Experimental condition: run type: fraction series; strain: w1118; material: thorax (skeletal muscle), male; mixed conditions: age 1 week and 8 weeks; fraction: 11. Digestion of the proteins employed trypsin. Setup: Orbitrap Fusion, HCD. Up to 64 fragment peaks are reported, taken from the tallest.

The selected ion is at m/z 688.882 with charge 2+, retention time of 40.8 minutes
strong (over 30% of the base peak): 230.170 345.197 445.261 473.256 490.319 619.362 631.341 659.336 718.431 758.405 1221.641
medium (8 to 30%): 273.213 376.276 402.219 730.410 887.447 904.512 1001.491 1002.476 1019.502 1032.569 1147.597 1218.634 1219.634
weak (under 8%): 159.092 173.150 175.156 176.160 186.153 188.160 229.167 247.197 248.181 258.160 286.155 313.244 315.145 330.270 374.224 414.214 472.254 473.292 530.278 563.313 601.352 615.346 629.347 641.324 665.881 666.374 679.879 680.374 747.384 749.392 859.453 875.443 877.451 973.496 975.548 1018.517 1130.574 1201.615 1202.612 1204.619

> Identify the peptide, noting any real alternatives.
(+229.16)-DGAWVENK(+229.16) [near certain, 99%]

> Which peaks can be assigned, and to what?
376.276 y(1) +K(+229.16); 490.319 y(2) +N; 619.362 y(3) +E; 718.431 y(4) +V; 904.512 y(5) +W; 975.548 y(6) +A; 1032.569 y(7) +G; 345.197 b(1) +(+229.16)-D; 402.219 b(2) +G; 473.256 b(3) +A; 659.336 b(4) +W; 758.405 b(5) +V; 887.447 b(6) +E; 1001.491 b(7) +N; 473.292 y(2)-17; 601.352 y(3)-18; 641.324 b(4)-18; 374.224 a(2); 445.261 a(3); 631.341 a(4); 730.410 a(5); 859.453 a(6); 973.496 a(7); 679.879 parent-18^2; 680.374 parent-17^2; 258.160 internal-WV-28; 286.155 internal-WV; 315.145 internal-GAW; 414.214 internal-GAWV; 159.092 Imm-W; 230.170 tag ion

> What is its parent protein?
BcDNA.GH08860 (Tps1, Q9Y119), residues 636 to 643.

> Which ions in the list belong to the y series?
y1, y2, y3, y4, y5, y6 and y7.

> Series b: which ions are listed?
b1, b2, b3, b4, b5, b6 and b7.

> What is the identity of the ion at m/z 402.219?
The ion b(2) gives the peak at m/z 402.219; it corresponds to the first 2 residues (DG), charge 1+.